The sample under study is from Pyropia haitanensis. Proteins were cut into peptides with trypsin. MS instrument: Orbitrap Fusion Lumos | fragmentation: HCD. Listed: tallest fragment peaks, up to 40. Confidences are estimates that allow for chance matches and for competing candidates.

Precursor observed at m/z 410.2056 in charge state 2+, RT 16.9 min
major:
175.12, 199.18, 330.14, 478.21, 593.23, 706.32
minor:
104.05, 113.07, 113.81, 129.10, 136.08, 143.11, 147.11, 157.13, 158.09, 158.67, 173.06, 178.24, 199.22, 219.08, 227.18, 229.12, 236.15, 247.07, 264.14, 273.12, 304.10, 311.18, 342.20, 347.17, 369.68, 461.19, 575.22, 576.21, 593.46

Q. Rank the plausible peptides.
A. LIDMGDR
Match probability: 99%

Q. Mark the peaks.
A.
175.12	y1
347.17	y3
478.21	y4
593.23	y5
706.32	y6
227.18	b2
342.20	b3
158.09	y1-17
273.12	y2-17
330.14	y3-17
461.19	y4-17
575.22	y5-18
576.21	y5-17
199.18	a2
173.06	internal GD
219.08	internal DM-28
229.12	internal ID
247.07	internal DM
304.10	internal DMG
104.05	immonium M